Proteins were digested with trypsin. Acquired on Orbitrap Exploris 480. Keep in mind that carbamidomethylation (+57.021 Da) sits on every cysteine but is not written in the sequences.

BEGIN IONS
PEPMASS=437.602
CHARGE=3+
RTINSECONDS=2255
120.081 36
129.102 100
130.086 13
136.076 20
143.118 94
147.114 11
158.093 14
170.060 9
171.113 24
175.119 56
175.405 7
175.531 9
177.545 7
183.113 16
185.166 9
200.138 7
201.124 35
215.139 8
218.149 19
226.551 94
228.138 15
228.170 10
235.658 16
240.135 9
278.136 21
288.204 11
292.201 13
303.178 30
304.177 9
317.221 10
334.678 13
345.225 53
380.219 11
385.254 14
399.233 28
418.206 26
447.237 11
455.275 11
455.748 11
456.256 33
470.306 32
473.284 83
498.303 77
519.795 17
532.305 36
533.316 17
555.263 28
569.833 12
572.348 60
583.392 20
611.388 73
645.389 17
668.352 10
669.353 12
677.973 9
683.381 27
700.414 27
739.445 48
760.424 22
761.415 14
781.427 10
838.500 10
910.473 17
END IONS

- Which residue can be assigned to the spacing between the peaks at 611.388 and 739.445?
  The residue mass of glutamine (Q) is 128.059, which matches the gap of 128.057.

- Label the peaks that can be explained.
  175.119: y1 +R, 288.204: y2 +I, 345.225: y3 +G, 473.284: y4 +Q, 572.348: y5 +V, 700.414: y6 +Q, 399.233: b3 +IRE, 498.303: b4 +V, 611.388: b5 +I, 739.445: b6 +Q, 838.500: b7 +V, 158.093: y1-NH3, 455.275: y4-H2O, 456.256: y4-NH3, 683.381: y6-NH3, 470.306: a4, 583.392: a5

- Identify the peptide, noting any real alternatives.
  IREVIQVQGIR [99%]
Probable co-eluting peptide: GIVKEIIHDAGR, 3+, precursor 436.59. Ions: 171.113: b2, 303.178: y3, 418.206: y4, 555.263: y5, 668.352: y6, 781.427: y7, 910.473: y8